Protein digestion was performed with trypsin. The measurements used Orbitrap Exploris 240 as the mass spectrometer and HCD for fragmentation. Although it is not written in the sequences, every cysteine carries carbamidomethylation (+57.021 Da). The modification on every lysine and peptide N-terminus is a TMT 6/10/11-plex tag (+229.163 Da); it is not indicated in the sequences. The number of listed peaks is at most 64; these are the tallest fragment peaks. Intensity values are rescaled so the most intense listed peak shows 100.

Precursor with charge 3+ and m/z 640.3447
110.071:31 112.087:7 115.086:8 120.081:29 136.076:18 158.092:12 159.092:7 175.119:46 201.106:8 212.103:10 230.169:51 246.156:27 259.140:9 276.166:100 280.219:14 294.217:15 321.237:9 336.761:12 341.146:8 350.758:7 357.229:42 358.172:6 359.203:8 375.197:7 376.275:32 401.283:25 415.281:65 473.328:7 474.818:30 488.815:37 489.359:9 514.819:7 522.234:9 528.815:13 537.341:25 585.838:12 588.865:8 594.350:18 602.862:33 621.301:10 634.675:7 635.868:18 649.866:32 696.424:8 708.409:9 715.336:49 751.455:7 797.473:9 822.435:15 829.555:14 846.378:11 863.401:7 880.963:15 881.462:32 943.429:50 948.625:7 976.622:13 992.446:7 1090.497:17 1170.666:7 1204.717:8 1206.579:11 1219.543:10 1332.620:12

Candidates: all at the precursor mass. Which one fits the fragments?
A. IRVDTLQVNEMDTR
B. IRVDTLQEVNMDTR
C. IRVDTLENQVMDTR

Answer: C

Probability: 99%
Fragment annotation: 112.087 (imm R-NH3), 158.092 (y1-NH3+), 175.119 (y1+), 230.169 (intact tag), 259.140 (y2-NH3+), 276.166 (y2+), 357.229 (b4++), 522.234 (y4+), 528.815 (b7++), 585.838 (b8++), 621.301 (y5+), 634.675 (precursor-NH3+++), 649.866 (b9++), 696.424 (b4-NH3+), 797.473 (b5-NH3+), 822.435 (b12++), 846.378 (y7-NH3+), 863.401 (y7+), 992.446 (y8+), 1170.666 (b8+), 1206.579 (y10+)